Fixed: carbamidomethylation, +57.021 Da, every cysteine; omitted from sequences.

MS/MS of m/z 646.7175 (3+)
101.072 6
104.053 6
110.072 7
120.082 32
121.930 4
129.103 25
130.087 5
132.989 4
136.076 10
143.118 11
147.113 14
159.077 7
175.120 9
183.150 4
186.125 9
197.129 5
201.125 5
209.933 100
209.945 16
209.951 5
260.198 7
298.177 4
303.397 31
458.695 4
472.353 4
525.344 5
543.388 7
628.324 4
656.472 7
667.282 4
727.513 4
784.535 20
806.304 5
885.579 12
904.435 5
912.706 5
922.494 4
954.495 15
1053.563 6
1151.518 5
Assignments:
mz,ion
129.103,y1-H2O
784.535,y8
954.495,b10
147.113,y1
885.579,y9
186.125,b2
656.472,y6
543.388,y5
260.198,y2
1053.563,b11
130.087,y1-NH3
472.353,y4
298.177,int PVT
727.513,y7
ID: GKPVTADDLGVTGALAVLLK
Est. probability: 0.99
Intensity explained: 31% | Backbone bonds with an ion: 10 of 19 | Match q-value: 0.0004 | Order taken from the database: G1-K2, P3-G10, V17-L18

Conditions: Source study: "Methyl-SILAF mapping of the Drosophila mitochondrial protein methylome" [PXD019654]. Origin (species): Drosophila melanogaster. Protease: trypsin. The method of fragmentation was HCD.